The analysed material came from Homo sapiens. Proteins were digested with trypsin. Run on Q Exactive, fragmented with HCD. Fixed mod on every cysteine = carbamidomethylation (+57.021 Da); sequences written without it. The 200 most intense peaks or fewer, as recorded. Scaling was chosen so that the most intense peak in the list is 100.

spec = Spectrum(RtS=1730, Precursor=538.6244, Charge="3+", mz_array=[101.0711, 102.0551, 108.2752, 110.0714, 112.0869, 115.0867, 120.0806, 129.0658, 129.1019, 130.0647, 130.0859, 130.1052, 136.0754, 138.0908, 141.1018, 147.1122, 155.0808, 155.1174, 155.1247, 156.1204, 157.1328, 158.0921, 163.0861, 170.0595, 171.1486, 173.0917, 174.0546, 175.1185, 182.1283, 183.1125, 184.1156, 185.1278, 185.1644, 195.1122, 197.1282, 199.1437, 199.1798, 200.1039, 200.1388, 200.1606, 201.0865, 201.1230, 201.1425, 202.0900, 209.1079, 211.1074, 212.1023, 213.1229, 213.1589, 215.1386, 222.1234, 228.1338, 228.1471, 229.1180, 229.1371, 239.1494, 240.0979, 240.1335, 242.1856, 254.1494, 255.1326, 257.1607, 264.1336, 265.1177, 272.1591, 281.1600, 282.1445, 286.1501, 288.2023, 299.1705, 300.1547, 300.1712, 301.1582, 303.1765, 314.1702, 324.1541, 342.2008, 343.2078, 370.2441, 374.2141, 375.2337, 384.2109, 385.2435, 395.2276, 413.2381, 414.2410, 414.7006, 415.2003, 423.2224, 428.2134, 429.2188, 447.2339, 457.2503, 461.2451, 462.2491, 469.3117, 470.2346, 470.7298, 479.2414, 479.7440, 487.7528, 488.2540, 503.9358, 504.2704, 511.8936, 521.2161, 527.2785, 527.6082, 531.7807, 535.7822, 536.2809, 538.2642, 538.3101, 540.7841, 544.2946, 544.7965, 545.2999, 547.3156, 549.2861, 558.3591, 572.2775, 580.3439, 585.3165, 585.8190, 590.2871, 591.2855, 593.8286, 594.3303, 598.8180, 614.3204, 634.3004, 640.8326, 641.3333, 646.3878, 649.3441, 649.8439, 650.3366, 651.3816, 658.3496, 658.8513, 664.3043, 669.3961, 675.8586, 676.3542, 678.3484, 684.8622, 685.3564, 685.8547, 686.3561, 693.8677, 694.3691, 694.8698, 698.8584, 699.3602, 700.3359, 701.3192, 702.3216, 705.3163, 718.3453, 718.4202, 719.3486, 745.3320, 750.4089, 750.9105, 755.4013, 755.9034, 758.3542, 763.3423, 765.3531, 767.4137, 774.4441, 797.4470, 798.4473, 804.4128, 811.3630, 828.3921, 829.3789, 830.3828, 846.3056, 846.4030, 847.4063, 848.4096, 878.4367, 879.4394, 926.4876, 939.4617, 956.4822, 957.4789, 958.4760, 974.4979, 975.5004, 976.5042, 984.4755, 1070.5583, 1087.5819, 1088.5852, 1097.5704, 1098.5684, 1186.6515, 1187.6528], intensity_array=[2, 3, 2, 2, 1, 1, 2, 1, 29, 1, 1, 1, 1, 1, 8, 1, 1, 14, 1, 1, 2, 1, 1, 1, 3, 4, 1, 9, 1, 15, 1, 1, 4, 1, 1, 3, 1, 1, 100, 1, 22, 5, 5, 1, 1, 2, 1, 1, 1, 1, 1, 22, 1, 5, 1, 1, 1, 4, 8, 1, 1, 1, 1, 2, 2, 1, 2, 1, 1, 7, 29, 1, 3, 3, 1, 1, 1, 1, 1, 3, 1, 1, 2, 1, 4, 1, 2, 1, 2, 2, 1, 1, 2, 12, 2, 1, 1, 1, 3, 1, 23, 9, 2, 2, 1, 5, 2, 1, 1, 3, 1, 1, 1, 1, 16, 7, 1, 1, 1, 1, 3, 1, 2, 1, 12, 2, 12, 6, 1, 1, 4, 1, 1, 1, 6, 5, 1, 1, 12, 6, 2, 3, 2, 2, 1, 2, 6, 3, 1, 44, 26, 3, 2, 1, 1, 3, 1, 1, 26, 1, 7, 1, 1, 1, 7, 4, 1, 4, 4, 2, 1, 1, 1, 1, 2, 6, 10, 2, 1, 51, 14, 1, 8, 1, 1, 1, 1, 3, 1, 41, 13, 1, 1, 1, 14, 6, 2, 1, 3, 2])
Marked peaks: 200.14 -> a2, 846.40 -> y7, 693.87 -> y12(2+), 974.50 -> y8, 300.15 -> int(AEV), 718.35 -> y6, 694.37 -> y12(2+) isotope, 487.75 -> y8(2+), 228.13 -> b2, 201.09 -> int(AE), 544.29 -> y9(2+), 847.41 -> y7 isotope, 1087.58 -> y9, 975.50 -> y8 isotope, 461.25 -> y4, 590.29 -> y5, 658.35 -> y11(2+), 593.83 -> y10(2+), 829.38 -> y7-NH3, 488.25 -> y8(2+) isotope, 175.12 -> y1, 242.19 -> int(IK), 299.17 -> b3, 544.80 -> y9(2+) isotope, 719.35 -> y6 isotope, 649.34 -> y11-H2O(2+), 685.36 -> y12-NH3(2+), 658.85 -> y11(2+) isotope, 828.39 -> y7-H2O, 594.33 -> y10(2+) isotope, 1088.59 -> y9 isotope, 649.84 -> y11-H2O(2+) isotope, 201.12 -> int(EV-CO), 229.12 -> int(EV), 173.09 -> int(AE-CO), 413.24 -> int(IAEV), 185.16 -> int(VI-CO), 102.06 -> immonium E, 572.28 -> y5-H2O, 694.87 -> y12(2+) 2nd isotope, 701.32 -> y6-NH3, 1186.65 -> y10, 479.24 -> y8-NH3(2+), 374.21 -> y3, 685.85 -> y12-NH3(2+) isotope, 957.48 -> y8-NH3, 303.18 -> y2, 301.16 -> int(AEV) isotope, 535.78 -> y9-NH3(2+), 101.07 -> immonium Q, 157.13 -> int(IA-CO), 282.14 -> b3-NH3, 211.11 -> b2-NH3, 428.21 -> b4, 414.70 -> y7-H2O(2+), 830.38 -> y7-NH3 isotope, 591.29 -> y5 isotope, 527.28 -> b5, 1187.65 -> y10 isotope, 585.32 -> y10-NH3(2+), 462.25 -> y4 isotope, 684.86 -> y12-H2O(2+), 370.24 -> int(IKQ), 700.34 -> y6-H2O, 848.41 -> y7 2nd isotope, 185.13 -> int(IA), 213.16 -> int(VI), 479.74 -> y8-NH3(2+) isotope, 257.16 -> int(KQ), 1070.56 -> y9-NH3, 469.31 -> int(VIKQ), 229.14 -> b2 isotope, 286.15 -> y2-NH3, 545.30 -> y9(2+) 2nd isotope, 958.48 -> y8-NH3 isotope, 415.20 -> y7-H2O(2+) isotope, 314.17 -> int(IAE), 158.09 -> y1-NH3, 750.41 -> y13(2+), 976.50 -> y8 2nd isotope, 429.22 -> b4 isotope, 112.09 -> immonium R-NH3, 342.20 -> int(EVI), 956.48 -> y8-H2O, 414.24 -> int(IAEV) isotope, 702.32 -> y6-NH3 isotope, 300.17 -> b3 isotope, 536.28 -> y9-NH3(2+) isotope, 200.10 -> int(AQ), 281.16 -> b3-H2O, 202.09 -> int(AE) isotope, 750.91 -> y13(2+) isotope, 222.12 -> y4-H2O(2+), 686.36 -> y12-NH3(2+) 2nd isotope, 585.82 -> y10-NH3(2+) isotope
Possible sequences:
1) NIAEVIKQQESAQR - 99%
PTMs: none; Theoretical neutral mass: 1612.8533 Da; Mass error: -1.2 ppm; Bond coverage: 13 of 13; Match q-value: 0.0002; Protein match: Leiomodin-2 (LMOD2, Q6P5Q4); Location: 458-471; Precursor neutral mass: 1612.851 Da